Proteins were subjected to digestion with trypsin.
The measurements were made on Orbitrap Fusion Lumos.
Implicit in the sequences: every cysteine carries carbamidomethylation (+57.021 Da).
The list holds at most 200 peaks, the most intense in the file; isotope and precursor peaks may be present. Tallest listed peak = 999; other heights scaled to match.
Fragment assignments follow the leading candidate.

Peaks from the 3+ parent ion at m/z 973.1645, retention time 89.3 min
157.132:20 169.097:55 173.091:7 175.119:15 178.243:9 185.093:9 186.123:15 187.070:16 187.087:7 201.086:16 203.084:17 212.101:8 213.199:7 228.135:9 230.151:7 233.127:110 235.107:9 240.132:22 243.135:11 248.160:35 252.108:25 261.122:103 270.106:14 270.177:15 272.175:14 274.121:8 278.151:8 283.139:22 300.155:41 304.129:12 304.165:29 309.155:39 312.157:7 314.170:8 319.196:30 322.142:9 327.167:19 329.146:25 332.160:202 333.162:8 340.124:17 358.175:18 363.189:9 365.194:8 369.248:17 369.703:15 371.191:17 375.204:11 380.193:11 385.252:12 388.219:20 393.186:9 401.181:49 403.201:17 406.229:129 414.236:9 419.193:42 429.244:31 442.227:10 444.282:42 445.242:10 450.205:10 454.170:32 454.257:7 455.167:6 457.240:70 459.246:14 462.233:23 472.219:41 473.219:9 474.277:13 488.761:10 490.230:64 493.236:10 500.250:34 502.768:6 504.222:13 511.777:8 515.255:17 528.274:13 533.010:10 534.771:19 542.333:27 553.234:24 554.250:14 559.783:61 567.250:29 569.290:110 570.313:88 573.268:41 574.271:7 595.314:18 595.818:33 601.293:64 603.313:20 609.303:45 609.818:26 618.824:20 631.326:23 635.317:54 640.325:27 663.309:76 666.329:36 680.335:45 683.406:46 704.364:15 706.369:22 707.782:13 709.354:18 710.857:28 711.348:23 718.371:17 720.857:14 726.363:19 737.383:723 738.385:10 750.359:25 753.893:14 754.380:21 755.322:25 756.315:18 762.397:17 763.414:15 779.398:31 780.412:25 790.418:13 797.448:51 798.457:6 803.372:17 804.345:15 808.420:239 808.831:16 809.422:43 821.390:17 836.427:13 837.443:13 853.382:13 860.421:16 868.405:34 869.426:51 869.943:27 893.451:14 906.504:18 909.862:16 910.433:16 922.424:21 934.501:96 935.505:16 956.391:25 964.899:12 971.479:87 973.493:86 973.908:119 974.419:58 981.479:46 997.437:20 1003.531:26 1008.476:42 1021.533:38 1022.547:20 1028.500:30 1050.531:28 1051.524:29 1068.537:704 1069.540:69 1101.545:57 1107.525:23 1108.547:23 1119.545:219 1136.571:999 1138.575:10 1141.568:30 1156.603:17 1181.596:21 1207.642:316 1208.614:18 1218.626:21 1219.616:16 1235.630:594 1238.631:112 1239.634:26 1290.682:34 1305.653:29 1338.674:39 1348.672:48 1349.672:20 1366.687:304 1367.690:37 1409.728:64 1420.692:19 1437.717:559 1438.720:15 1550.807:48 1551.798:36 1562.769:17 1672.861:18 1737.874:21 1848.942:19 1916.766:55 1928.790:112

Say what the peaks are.
mz,ion
169.097,b(2)-NH3
173.091,int(AT)
186.123,b(2)
187.070,int(EG)
203.084,int(MA)
228.135,int(IN)
230.151,y(2)-H2O
233.127,int(PY-CO)
235.107,int(YA)
240.132,int(APA)
243.135,int(LE)
248.160,y(2)
252.108,int(NH)
261.122,int(PY)
283.139,b(3)-H2O
300.155,int(LEG)
312.157,y(6)-NH3²⁺
314.170,int(ALE)
319.196,y(3)
329.146,int(GDGV)
332.160,int(PYA)
333.162,int(PYA) M+1
340.124,int(HSD)
358.175,b(4)
365.194,int(INH)
371.191,int(ALEG)
388.219,y(4)-H2O
406.229,y(4)
419.193,int(PAYS)
429.244,a(5)
445.242,int(LPYA)
454.170,int(NHSD)
457.240,b(5)
459.246,b(9)-NH3²⁺
490.230,int(PAYSA)
500.250,int(PYAPA)
502.768,b(10)-NH3²⁺
534.771,y(10)²⁺
559.783,b(11)-H2O²⁺
569.290,y(5)
570.313,b(6)
609.818,b(12)-NH3²⁺
640.325,y(6)
663.309,int(PYAPAY)
683.406,b(7)
710.857,b(14)-NH3²⁺
737.383,y(7)
738.385,y(7) M+1
780.412,b(8)-NH3
790.418,y(8)-H2O
797.448,b(8)
798.457,b(8) M+1
808.420,y(8)
809.422,y(8) M+1
860.421,b(17)-NH3²⁺
934.501,b(9)
935.505,b(9) M+1
971.479,y(9)
1003.531,b(10)-H2O
1021.533,b(10)
1050.531,y(10)-H2O
1051.524,y(10)-NH3
1068.537,y(10)
1069.540,y(10) M+1
1119.545,b(11)-NH3
1136.571,b(11)
1207.642,a(12)
1218.626,b(12)-NH3
1235.630,b(12)
1238.631,y(12)
1239.634,y(12) M+1
1338.674,a(13)
1348.672,b(13)-H2O
1349.672,b(13)-H2O M+1
1366.687,b(13)
1367.690,b(13) M+1
1420.692,b(14)-NH3
1437.717,b(14)
1438.720,b(14) M+1
1550.807,b(15)
1551.798,b(15) M+1

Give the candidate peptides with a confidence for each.
KGDGVIINHSDVMALEGLPYAPAYSATK
Reliability: 0.99